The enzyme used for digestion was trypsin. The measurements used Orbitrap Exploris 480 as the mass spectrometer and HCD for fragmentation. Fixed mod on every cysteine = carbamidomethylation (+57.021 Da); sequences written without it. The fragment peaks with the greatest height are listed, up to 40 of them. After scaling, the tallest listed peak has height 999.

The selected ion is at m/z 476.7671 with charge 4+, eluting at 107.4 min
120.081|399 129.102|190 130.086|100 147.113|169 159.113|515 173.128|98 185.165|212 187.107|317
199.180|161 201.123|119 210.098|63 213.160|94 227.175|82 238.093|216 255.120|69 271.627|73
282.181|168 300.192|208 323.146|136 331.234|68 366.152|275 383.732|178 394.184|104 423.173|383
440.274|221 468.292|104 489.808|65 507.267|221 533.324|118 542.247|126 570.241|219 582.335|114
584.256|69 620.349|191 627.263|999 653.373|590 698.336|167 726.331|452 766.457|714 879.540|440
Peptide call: (+43.01)-GHQGFGVLSVILANHAIK 90%
Elemental formula: C86H138N26O23
Share of listed intensity explained: 93%
Bond coverage: 15 of 17
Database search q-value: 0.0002
Precursor neutral mass: 1903.039 Da
Order not fixed by the main ion series: G1-H2, A16-I17
Matched peaks:
| m/z | ion |
|---|---|
| 120.081 | immonium F |
| 129.102 | y1-H2O+ |
| 130.086 | y1-NH3+ |
| 147.113 | y1+ |
| 159.113 | int(SV-CO) |
| 173.128 | int(LS-CO) |
| 185.165 | int(VL-CO) |
| 187.107 | int(SV) |
| 199.180 | int(IL-CO) |
| 201.123 | int(LS) |
| 210.098 | a2+ |
| 213.160 | int(VL) |
| 227.175 | int(IL) |
| 238.093 | b2+ |
| 282.181 | int(VLS-H2O) |
| 300.192 | int(VLS) |
| 323.146 | int(HQG) |
| 331.234 | y3+ |
| 366.152 | b3+ |
| 383.732 | y7++ |
| 394.184 | int(ANHA) |
| 423.173 | b4+ |
| 440.274 | y8++ |
| 468.292 | y4+ |
| 489.808 | y9++ |
| 533.324 | y10++ |
| 542.247 | a5+ |
| 570.241 | b5+ |
| 582.335 | y5+ |
| 627.263 | b6+ |
| 653.373 | y6+ |
| 698.336 | a7+ |
| 726.331 | b7+ |
| 766.457 | y7+ |
| 879.540 | y8+ |